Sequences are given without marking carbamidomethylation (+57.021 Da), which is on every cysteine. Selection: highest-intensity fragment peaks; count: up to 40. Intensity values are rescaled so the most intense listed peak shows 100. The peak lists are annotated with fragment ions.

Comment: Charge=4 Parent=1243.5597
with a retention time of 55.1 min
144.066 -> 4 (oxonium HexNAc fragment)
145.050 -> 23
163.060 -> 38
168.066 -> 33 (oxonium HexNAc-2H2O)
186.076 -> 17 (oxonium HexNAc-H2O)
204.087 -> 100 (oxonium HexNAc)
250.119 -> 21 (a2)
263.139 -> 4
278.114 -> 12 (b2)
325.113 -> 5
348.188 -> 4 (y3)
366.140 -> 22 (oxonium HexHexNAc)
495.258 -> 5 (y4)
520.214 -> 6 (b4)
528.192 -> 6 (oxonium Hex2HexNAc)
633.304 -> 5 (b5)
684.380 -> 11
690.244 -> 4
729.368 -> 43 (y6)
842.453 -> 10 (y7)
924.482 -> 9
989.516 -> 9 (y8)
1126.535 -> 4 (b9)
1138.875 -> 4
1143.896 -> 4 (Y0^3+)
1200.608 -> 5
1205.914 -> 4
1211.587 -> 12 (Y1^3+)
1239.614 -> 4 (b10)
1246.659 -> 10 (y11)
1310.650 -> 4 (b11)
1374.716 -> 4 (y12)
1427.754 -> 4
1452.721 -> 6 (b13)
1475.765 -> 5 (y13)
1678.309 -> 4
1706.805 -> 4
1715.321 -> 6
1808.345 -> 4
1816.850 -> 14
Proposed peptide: NYNQLQDLHIAAAWAN[+1540.5285]MTQGSLFLPHFNSK at M+1
Confidence: 90%
Mods: an N-glycan of composition HexNAc2Hex7 on N16
Calculated monoisotopic mass: 4969.2009 Da
Share of listed intensity explained: 71%
Backbone bonds with an ion: 15 of 29
Residues whose order the peaks leave open: N1-Y2, N3-Q4, Q6-H9, W14-M17, G20-L22, P25-H26, N28-K30

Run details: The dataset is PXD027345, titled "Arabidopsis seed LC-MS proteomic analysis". The sample is from Arabidopsis thaliana. Freeze-dried seeds extracted in Tris/sucrose/KCl/MgCl2 buffer with cycloheximide and chloramphenicol; chloroform/methanol precipitation; tryptic digest; Oasis HLB SPE cleanup; nanoAcquity 2-D UPLC coupled to Q Exactive HF. The digest was prepared with trypsin. MS2 spectra: HCD, acquired on Q Exactive HF.